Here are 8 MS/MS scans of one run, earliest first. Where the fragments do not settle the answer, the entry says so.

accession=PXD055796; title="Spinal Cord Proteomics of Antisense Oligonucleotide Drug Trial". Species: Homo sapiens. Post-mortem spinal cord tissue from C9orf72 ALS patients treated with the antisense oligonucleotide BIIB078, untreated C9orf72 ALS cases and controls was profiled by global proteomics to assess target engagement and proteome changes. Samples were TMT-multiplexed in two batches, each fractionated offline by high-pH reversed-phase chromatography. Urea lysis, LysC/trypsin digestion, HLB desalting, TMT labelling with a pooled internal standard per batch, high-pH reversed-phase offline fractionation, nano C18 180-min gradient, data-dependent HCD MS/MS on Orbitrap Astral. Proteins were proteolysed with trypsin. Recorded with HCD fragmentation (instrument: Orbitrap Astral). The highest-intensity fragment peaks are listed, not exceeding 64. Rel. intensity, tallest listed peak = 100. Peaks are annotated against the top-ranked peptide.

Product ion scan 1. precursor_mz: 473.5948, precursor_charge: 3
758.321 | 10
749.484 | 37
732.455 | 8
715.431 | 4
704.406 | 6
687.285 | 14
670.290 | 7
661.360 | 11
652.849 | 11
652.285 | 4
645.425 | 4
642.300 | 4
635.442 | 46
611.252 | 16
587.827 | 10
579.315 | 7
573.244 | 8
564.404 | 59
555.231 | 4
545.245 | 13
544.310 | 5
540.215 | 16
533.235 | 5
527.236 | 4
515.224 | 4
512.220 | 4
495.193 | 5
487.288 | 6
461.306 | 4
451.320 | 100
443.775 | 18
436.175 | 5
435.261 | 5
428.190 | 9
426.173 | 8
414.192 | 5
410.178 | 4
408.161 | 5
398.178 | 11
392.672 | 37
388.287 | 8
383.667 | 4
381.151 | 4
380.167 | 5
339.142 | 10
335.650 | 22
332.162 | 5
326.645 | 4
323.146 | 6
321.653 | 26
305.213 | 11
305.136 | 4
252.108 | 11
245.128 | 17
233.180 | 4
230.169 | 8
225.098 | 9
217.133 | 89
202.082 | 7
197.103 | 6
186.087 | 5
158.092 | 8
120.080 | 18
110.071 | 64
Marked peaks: 451.320 = y1 +K(+304.21) | 564.404 = y2 +L | 635.442 = y3 +A | 749.484 = y4 +N | 443.775 = y5²⁺ +H | 487.288 = y6²⁺ +S | 544.310 = y7²⁺ +N | 587.827 = y8²⁺ +S | 661.360 = y9²⁺ +F | 245.128 = b2 +PF | 332.162 = b3 +S | 533.235 = b5 +NS | 670.290 = b6 +H | 335.650 = b6²⁺ | 392.672 = b7²⁺ +N | 428.190 = b8²⁺ +A | 732.455 = y4-NH3 | 435.261 = y5-NH3²⁺ | 579.315 = y8-NH3²⁺ | 652.849 = y9-NH3²⁺ | 515.224 = b5-H2O | 652.285 = b6-H2O | 326.645 = b6-H2O²⁺ | 383.667 = b7-H2O²⁺ | 217.133 = a2 | 642.300 = a6 | 158.092 = internal NA-CO | 186.087 = internal NA | 197.103 = internal SH-CO | 202.082 = internal SN | 225.098 = internal SH | 252.108 = internal HN | 323.146 = internal HNA | 339.142 = internal NSH | 410.178 = internal SHNA | 426.173 = internal SNSH | 110.071 = imm. H | 120.080 = imm. F | 305.213 = tag ion
Matches:
1. PFSNSHNALK(+304.21), 0.99
Explained intensity: 78%; Taxon: Homo sapiens

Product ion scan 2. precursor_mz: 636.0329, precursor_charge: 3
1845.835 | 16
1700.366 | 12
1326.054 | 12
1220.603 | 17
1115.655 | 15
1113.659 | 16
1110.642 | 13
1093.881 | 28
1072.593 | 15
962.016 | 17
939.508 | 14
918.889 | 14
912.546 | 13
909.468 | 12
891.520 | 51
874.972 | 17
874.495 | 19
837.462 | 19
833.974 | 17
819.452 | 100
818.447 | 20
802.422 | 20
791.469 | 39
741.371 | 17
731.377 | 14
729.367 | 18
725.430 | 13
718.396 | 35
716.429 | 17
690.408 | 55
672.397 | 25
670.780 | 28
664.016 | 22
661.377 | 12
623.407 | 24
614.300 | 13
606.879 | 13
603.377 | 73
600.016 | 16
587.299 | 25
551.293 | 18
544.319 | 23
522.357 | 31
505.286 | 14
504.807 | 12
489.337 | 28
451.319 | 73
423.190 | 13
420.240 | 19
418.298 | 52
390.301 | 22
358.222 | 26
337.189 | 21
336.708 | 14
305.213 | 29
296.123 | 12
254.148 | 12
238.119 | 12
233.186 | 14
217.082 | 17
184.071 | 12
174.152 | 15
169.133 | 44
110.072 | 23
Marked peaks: 451.319 = y1 +K(+304.21) | 522.357 = y2 +A | 623.407 = y3 +T | 891.520 = y6 +GT(-18.01)Q | 544.319 = y8²⁺ +PV | 418.298 = b1 +(+304.21)-L | 489.337 = b2 +A | 603.377 = b3 +N | 690.408 = b4 +S | 819.452 = b5 +E | 1072.593 = b8 +PVG | 874.495 = y6-NH3 | 672.397 = b4-H2O | 802.422 = b5-NH3 | 390.301 = a1 | 217.082 = internal SE | 254.148 = internal PVG | 337.189 = internal PVGT(-18.01) | 305.213 = tag ion
Matches:
1. (+304.21)-LANSEPVGT(-18.01)QTAK(+304.21), 0.55
2. (+304.21)-LANSEPVGTQT(-18.01)AK(+304.21), 0.20
Too few site-determining ions to place the modification firmly.

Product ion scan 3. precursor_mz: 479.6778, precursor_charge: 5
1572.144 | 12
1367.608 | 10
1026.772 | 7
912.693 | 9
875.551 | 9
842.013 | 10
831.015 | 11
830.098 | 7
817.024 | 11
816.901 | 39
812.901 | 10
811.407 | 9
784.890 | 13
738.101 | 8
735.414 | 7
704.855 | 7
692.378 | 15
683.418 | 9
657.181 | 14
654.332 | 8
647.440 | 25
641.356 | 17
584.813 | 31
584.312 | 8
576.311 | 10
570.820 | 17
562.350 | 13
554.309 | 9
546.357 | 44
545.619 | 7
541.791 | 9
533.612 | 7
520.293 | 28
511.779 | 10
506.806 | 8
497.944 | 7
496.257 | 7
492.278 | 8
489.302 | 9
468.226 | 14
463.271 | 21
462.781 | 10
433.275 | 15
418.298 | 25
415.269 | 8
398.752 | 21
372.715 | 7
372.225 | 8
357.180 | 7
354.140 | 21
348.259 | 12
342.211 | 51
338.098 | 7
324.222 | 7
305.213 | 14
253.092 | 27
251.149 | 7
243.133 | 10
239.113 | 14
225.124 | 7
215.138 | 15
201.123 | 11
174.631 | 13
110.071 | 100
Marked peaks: 647.440 = y3 +IT(-18.01)K(+304.21) | 324.222 = y3²⁺ | 875.551 = y5 +DI | 506.806 = y6²⁺ +H | 735.414 = y10²⁺ | 418.298 = b1 +(+304.21)-L | 546.357 = b2 +Q | 683.418 = b3 +H | 342.211 = b3²⁺ | 398.752 = b4²⁺ +L | 463.271 = b5²⁺ +E | 520.293 = b6²⁺ +N | 584.813 = b7²⁺ +E | 641.356 = b8²⁺ +L | 545.619 = b11³⁺ +THD | 511.779 = b6-NH3²⁺ | 576.311 = b7-NH3²⁺ | 215.138 = internal LT | 225.124 = internal LE-H2O | 239.113 = internal TH | 243.133 = internal LE | 251.149 = internal HL | 253.092 = internal HD | 354.140 = internal THD | 110.071 = imm. H | 305.213 = tag ion
Matches:
1. (+304.21)-LQHLENELTHDIIT(-18.01)K(+304.21), 0.85
Explained intensity: 58%; Taxon: Homo sapiens

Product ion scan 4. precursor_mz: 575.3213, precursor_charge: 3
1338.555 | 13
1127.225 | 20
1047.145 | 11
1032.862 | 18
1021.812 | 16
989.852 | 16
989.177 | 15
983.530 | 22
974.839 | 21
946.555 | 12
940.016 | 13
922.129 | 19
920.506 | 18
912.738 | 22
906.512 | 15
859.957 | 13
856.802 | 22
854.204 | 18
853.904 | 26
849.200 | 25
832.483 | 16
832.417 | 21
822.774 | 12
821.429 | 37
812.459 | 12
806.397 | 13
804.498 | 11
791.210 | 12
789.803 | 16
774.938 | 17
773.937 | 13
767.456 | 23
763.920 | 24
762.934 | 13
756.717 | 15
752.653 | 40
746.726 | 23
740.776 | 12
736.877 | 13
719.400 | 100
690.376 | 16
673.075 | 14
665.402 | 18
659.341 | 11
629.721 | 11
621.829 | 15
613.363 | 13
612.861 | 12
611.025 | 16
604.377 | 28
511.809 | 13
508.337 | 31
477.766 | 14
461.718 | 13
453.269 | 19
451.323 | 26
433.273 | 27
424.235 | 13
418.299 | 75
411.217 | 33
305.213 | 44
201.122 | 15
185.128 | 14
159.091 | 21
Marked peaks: 451.323 = y1 +K(+304.21) | 508.337 = y2 +G | 821.429 = y5 +DT(-18.01)D | 411.217 = y5²⁺ | 418.299 = b1 +(+304.21)-I | 604.377 = b2 +W | 719.400 = b3 +D | 832.483 = b4 +L | 159.091 = imm. W | 305.213 = tag ion
Matches:
1. (+304.21)-IWDLADT(-18.01)DGK(+304.21), 0.30
2. (+304.21)-IWDLADTD(-18.01)GK(+304.21), 0.30
3. (+304.21)-IWDLAD(-18.01)TDGK(+304.21), 0.25
Too few site-determining ions to place the modification firmly.
Taxon: Homo sapiens

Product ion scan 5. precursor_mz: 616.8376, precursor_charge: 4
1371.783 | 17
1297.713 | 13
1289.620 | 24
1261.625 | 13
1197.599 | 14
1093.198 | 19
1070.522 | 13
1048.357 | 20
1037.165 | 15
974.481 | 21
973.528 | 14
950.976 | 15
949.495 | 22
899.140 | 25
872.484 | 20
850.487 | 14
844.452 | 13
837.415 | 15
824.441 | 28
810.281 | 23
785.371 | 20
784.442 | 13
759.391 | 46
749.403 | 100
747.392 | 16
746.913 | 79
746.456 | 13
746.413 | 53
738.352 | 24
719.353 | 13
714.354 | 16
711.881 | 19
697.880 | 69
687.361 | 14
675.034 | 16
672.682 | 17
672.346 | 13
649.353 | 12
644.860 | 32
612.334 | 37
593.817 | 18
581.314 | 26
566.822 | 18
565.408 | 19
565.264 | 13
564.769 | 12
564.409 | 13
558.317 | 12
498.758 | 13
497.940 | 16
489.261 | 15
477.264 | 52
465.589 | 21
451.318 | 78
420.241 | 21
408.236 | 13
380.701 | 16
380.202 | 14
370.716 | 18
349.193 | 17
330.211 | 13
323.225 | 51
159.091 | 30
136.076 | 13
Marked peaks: 451.318 = y1 +K(+304.21) | 564.409 = y2 +I | 1297.713 = y8 | 649.353 = y8²⁺ | 697.880 = y9²⁺ +P | 746.413 = y10²⁺ +P | 420.241 = b1 +(+304.21)-D | 477.264 = b2 +G | 759.391 = b5 +PNA | 872.484 = b6 +L | 973.528 = b7 +T | 612.334 = prec-H2O⁴⁺ | 159.091 = imm. W | 746.913 = y10²⁺ M+1
Matches:
1. (+304.21)-DGPNALTPPPTTPEWIK(+304.21) plus a sodium ion in place of a proton (+21.982 Da), site not determined, 0.90
Taxon: Homo sapiens

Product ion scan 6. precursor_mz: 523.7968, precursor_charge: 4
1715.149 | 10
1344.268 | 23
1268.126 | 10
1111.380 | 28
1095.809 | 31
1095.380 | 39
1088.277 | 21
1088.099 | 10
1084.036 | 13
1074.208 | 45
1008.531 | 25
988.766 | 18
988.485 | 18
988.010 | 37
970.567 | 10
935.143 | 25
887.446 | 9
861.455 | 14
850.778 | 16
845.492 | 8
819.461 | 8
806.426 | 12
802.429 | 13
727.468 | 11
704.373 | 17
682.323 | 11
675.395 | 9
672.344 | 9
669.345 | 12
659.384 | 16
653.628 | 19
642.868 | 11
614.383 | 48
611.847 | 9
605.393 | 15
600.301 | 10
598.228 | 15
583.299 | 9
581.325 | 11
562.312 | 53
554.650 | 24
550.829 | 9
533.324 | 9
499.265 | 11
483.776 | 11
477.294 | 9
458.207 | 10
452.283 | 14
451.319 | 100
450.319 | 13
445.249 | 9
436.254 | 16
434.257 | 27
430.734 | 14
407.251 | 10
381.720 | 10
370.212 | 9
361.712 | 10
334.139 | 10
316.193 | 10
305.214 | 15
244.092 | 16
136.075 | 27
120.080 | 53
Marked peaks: 451.319 = y1 +K(+304.21) | 614.383 = y2 +Y | 727.468 = y3 +L | 970.567 = y5 +DQ | 434.257 = b1 +(+304.21)-E | 562.312 = b2 +Q | 675.395 = b3 +L | 861.455 = b5 +DA | 1008.531 = b6 +F | 533.324 = y6-H2O²⁺ | 642.868 = y8-NH3²⁺ | 334.139 = internal DAF | 120.080 = imm. F | 136.075 = imm. Y | 305.214 = tag ion
Matches:
1. (+304.21)-EQLDAFIDQLYK(+304.21) selected as M+1, 0.99
Explained intensity: 36%; Taxon: Homo sapiens

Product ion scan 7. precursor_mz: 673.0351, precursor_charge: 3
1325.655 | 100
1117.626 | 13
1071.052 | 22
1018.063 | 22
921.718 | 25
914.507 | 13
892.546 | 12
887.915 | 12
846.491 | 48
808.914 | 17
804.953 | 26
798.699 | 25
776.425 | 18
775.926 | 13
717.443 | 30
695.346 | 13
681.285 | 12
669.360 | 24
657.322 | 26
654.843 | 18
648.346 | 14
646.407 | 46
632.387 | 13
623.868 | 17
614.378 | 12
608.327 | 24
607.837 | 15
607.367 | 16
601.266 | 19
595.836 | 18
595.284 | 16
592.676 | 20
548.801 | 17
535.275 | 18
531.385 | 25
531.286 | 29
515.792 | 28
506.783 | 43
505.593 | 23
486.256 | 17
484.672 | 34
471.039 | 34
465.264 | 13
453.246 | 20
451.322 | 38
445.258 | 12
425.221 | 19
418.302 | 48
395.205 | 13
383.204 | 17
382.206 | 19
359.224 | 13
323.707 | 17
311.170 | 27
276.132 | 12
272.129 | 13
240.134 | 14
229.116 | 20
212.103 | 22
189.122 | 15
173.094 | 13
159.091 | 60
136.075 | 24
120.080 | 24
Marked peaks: 189.122 = y2 +AV | 359.224 = y4 +VA | 418.302 = b1 +(+304.21)-L | 531.385 = b2 +I | 646.407 = b3 +D | 717.443 = b4 +A | 846.491 = b5 +E | 159.091 = imm. W
Matches:
1. (+304.21)-LIDAETTAAAWPNVAAV, 0.75

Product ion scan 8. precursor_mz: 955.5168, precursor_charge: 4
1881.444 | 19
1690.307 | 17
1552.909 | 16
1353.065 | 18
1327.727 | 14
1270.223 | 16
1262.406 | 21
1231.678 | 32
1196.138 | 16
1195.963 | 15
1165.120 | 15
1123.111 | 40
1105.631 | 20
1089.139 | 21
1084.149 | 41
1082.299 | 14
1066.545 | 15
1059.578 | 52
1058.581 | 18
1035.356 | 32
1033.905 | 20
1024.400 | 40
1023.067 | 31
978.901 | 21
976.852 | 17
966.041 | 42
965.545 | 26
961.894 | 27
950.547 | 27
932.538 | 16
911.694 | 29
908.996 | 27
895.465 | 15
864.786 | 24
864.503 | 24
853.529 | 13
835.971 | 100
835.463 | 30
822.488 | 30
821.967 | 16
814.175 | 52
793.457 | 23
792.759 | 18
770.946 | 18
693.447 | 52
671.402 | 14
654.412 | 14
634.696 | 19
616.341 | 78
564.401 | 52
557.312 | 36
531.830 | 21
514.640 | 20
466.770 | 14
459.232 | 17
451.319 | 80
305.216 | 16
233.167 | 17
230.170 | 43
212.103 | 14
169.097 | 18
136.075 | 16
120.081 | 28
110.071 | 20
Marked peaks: 451.319 = y1 +K(+304.21) | 564.401 = y2 +L | 693.447 = y3 +E | 822.488 = y4 +E | 950.547 = y5 +Q | 1231.678 = b5 | 616.341 = b5²⁺ | 770.946 = b8²⁺ +PIV | 835.463 = b9²⁺ +E | 908.996 = b10²⁺ +F | 965.545 = b11²⁺ +I | 1023.067 = b12²⁺ +D | 1058.581 = b13²⁺ +A | 1196.138 = b15²⁺ +QF | 932.538 = y5-H2O | 466.770 = y5-H2O²⁺ | 120.081 = imm. F | 136.075 = imm. Y | 305.216 = tag ion | 835.971 = b9²⁺ M+1 | 966.041 = b11²⁺ M+1
Matches:
1. (+304.21)-EDSYK(+304.21)PIVEFIDAQFEAYLQEELK(+304.21) selected as M+2, 0.99
Explained intensity: 43%; Taxon: Homo sapiens